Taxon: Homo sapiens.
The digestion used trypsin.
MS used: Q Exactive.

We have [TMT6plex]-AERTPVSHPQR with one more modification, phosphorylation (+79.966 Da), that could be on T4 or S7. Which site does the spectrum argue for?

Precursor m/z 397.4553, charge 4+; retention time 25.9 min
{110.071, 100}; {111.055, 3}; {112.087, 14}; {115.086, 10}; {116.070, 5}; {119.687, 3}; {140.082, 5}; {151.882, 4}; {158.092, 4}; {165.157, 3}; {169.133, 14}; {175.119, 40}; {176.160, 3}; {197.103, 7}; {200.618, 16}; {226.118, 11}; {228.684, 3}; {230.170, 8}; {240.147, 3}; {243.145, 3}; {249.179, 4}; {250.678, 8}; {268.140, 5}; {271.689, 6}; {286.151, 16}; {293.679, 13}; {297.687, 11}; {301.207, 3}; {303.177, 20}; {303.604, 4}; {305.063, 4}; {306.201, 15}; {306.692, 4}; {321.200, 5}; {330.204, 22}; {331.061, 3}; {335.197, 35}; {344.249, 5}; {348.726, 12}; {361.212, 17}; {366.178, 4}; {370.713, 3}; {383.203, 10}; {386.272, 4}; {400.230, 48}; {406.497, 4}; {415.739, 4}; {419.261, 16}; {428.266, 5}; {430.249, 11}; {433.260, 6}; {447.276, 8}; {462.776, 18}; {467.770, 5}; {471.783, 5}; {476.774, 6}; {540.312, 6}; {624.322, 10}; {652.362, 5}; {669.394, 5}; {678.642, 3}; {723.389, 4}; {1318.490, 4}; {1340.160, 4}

Ion(s) y5 at 624.322 and y6 at 723.389: match for T4, no match for S7. The site is T4, and the peptide is written [TMT6plex]-AERT[Phospho]PVSHPQR.

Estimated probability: 99%
Annotation: 175.119 (y1) | 303.177 (y2) | 400.230 (y3) | 200.618 (y3 2+) | 624.322 (y5) | 723.389 (y6) | 301.207 (b1) | 430.249 (b2) | 293.679 (b3 2+) | 158.092 (y1-NH3) | 286.151 (y2-NH3) | 383.203 (y3-NH3) | 669.394 (b4-H3PO4) | 335.197 (b4-H3PO4 2+) | 433.260 (b6-H3PO4 2+) | 476.774 (b7-H3PO4 2+) | 226.118 (int. PQ) | 110.071 (imm. H) | 112.087 (imm. R-NH3) | 230.170 (intact tag)